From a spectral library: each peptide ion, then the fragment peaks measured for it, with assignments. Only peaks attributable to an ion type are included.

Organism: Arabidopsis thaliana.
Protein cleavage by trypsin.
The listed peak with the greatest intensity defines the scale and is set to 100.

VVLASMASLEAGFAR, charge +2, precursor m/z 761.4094
157.13 (rel. 4) <internal LA-CO>;
171.15 (rel. 31) <a2>;
175.12 (rel. 9) <y1>;
185.13 (rel. 8) <internal LA>;
199.14 (rel. 47) <b2>;
213.16 (rel. 7) <internal VL>;
254.15 (rel. 5) <internal LAS-H2O>;
272.16 (rel. 8) <internal LAS>;
284.19 (rel. 5) <internal VLA>;
290.12 (rel. 4) <internal ASM>;
312.23 (rel. 24) <b3>;
383.26 (rel. 7) <b4>;
450.24 (rel. 12) <y4>;
452.29 (rel. 5) <b5-H2O>;
521.28 (rel. 24) <y5>;
650.32 (rel. 27) <y6>;
763.41 (rel. 21) <y7>;
850.44 (rel. 72) <y8>;
921.48 (rel. 79) <y9>;
1052.51 (rel. 47) <y10>;
1121.53 (rel. 7) <y11-H2O>;
1139.55 (rel. 100) <y11>;
1192.56 (rel. 5) <y12-H2O>;
1210.58 (rel. 73) <y12>;
1323.67 (rel. 59) <y13>
Est. probability: 0.99

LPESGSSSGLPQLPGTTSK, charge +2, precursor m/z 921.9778
183.15 (rel. 6) <a2>;
211.14 (rel. 8) <b2>;
227.10 (rel. 7) <internal PE>;
234.14 (rel. 5) <y2>;
314.13 (rel. 7) <internal PES>;
458.19 (rel. 5) <internal PESGS>;
493.27 (rel. 7) <y5>;
572.30 (rel. 7) <y6-H2O>;
590.32 (rel. 100) <y6>;
703.40 (rel. 16) <y7>;
784.35 (rel. 8) <b9-H2O>;
802.36 (rel. 19) <b9>;
856.43 (rel. 10) <y18-H2O++>;
865.43 (rel. 36) <y18++>;
887.45 (rel. 10) <a10>;
915.43 (rel. 31) <b10>;
928.51 (rel. 88) <y9>;
1098.61 (rel. 10) <y11>;
1140.56 (rel. 15) <b12>;
1185.65 (rel. 13) <y12>;
1253.64 (rel. 21) <b13>;
1272.68 (rel. 13) <y13>;
1416.72 (rel. 15) <y15>
Est. probability: 0.99

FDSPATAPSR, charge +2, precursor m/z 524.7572
175.12 (rel. 27) <y1>;
235.11 (rel. 26) <a2>;
263.10 (rel. 48) <b2>;
341.19 (rel. 21) <y7-H2O++>;
350.13 (rel. 14) <b3>;
350.19 (rel. 66) <y7++>;
359.20 (rel. 36) <y3>;
384.70 (rel. 17) <y8-H2O++>;
393.71 (rel. 29) <y8++>;
430.24 (rel. 23) <y4>;
531.29 (rel. 74) <y5>;
602.33 (rel. 65) <y6>;
699.38 (rel. 100) <y7>;
786.41 (rel. 48) <y8>;
901.44 (rel. 19) <y9>
Est. probability: 0.99

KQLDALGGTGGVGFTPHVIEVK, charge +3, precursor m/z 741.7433
147.11 (rel. 14) <y1>;
205.10 (rel. 9) <internal GF>;
240.13 (rel. 9) <b2-NH3>;
246.18 (rel. 27) <y2>;
334.19 (rel. 10) <internal PHV>;
362.72 (rel. 11) <y6++>;
411.25 (rel. 30) <y7++>;
462.25 (rel. 10) <b10-H2O++>;
485.27 (rel. 9) <b4>;
488.31 (rel. 20) <y4>;
556.31 (rel. 14) <b5>;
563.81 (rel. 16) <y10++>;
576.31 (rel. 20) <internal PHVIE>;
587.38 (rel. 13) <y5>;
669.39 (rel. 23) <b6>;
675.38 (rel. 15) <internal PHVIEV>;
724.44 (rel. 17) <y6>;
726.41 (rel. 11) <b7>;
735.74 (rel. 10) <parent-H2O+++>;
783.43 (rel. 13) <b8>;
821.49 (rel. 100) <y7>;
868.46 (rel. 10) <b18++>;
884.48 (rel. 10) <b9>;
922.53 (rel. 38) <y8>;
980.52 (rel. 24) <b11-H2O>;
989.52 (rel. 21) <b20++>;
998.52 (rel. 65) <b11>;
1069.60 (rel. 25) <y9>;
1097.59 (rel. 19) <b12>;
1126.62 (rel. 94) <y10>;
1154.61 (rel. 26) <b13>;
1225.70 (rel. 12) <y11>;
1339.73 (rel. 15) <y13>;
1402.73 (rel. 12) <b15>;
1554.81 (rel. 9) <y16>
Est. probability: 0.99